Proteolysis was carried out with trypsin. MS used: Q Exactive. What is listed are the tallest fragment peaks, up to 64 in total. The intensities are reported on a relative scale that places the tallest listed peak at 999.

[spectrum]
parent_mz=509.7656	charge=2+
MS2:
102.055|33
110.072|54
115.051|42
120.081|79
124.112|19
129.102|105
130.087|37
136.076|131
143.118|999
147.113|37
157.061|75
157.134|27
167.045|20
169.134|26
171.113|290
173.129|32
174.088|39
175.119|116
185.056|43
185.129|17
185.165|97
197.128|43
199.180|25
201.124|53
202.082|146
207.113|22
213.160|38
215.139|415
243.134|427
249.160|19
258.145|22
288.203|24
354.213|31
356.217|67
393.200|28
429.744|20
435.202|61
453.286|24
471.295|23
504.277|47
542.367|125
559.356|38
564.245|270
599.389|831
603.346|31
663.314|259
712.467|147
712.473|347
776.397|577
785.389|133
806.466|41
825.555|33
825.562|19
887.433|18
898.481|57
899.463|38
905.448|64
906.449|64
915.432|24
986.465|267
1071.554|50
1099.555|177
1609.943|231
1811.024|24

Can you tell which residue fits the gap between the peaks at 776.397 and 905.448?
A difference of 129.051 is observed; it matches glutamate (E), residue mass 129.043.

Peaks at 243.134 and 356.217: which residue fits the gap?
The difference is 113.083, which corresponds to leucine or isoleucine (L/I), residue mass 113.084.

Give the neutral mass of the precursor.
The calculation (m/z − 1.00728) × 2 returns 1017.517 Da.

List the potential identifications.
LELVEMER (confidence 99%)

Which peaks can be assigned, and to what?
Imm-E 102.055; y1 175.119; a2 215.139; b2 243.134; b3 356.217; y3 435.202; y4 564.245; y5 663.314; y6 776.397; y7-18 887.433; y7 905.448; y7+i 906.449

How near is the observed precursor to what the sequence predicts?
theoretical_mz=509.7655; error=+0.2 ppm.

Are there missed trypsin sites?
Zero missed sites.

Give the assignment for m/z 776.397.
At m/z 776.397: y6, corresponding to the last 6 residues (LVEMER), charge 1+.